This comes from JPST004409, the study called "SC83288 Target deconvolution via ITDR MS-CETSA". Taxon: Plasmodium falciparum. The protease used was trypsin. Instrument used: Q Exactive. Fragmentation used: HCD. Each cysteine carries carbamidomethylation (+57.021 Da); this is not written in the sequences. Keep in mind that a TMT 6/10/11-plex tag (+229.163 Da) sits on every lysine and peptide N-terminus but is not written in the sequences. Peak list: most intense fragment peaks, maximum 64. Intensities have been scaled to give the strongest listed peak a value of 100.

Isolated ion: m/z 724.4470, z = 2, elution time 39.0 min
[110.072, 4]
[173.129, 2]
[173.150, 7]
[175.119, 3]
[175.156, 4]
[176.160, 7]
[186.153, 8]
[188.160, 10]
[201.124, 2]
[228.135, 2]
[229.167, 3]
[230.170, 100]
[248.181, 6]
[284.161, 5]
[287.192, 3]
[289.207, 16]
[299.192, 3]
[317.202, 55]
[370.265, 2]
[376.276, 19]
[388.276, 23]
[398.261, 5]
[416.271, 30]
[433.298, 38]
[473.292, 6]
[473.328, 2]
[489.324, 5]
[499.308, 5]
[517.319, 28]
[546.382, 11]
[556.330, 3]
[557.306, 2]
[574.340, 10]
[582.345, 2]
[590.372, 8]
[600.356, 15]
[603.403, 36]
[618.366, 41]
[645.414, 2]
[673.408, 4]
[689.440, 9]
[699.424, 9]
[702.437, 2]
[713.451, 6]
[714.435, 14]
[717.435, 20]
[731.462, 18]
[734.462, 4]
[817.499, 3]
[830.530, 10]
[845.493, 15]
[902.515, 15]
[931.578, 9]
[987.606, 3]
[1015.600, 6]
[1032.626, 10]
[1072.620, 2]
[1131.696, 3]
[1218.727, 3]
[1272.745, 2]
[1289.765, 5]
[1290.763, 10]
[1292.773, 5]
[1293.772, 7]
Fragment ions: y1 +K at 376.276 | y2 +G at 433.298 | y3 +L at 546.382 | y4 +G at 603.403 | y5 +Q at 731.462 | y6 +V at 830.530 | y7 +T at 931.578 | y8 +T at 1032.626 | y9 +V at 1131.696 | b1 +S at 317.202 | b2 +V at 416.271 | b3 +T at 517.319 | b4 +T at 618.366 | b5 +V at 717.435 | b6 +Q at 845.493 | b7 +G at 902.515 | b8 +L at 1015.600 | b9 +G at 1072.620 | y5-NH3 at 714.435 | b2-H2O at 398.261 | b3-H2O at 499.308 | b4-H2O at 600.356 | b5-H2O at 699.424 | a1 at 289.207 | a2 at 388.276 | a3 at 489.324 | a4 at 590.372 | a5 at 689.440 | a6 at 817.499 | a8 at 987.606 | int(VT-CO) at 173.129 | int(VT) at 201.124 | int(VQ) at 228.135 | tag ion at 230.170
Possible sequences:
1) SVTTVQGLGK, 0.99
Mass error: -1.2 ppm | Source protein: Translation initiation factor SUI1, putative (PF3D7_1243600, Q8I4Z4) | Position in protein: 45-54 | Species: Plasmodium falciparum | Neutral mass: 1446.879 Da